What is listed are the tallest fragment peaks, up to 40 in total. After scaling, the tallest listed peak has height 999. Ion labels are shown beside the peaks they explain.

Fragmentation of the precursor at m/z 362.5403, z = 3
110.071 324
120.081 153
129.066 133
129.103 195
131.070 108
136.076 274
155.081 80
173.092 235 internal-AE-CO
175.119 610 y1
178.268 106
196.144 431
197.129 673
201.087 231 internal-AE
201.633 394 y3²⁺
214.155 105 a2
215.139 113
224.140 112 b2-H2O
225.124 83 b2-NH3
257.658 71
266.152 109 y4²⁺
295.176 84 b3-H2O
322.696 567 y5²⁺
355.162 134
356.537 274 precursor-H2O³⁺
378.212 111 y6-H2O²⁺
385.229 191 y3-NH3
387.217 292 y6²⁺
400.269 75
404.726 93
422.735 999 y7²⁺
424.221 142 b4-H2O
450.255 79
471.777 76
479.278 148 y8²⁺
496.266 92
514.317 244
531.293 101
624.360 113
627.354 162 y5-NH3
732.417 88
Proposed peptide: QLAEIEARR
Assignment confidence: secure
Formula: C45H80N16O15
Mass error: +0.2 ppm
Matched intensity: 56%
Backbone bonds with an ion: 7 of 8
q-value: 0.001
Observed mass: 1084.599 Da
Stretches of unproven order: A7-R8

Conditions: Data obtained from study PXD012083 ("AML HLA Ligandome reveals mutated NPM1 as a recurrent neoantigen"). The sample was obtained from Homo sapiens. Sample details: clinical group: acute myeloid leukemia; extract: HLA-bound peptides (immunoprecipitation). The peptides were analyzed without enzymatic digestion. MS2 fragmentation method: HCD.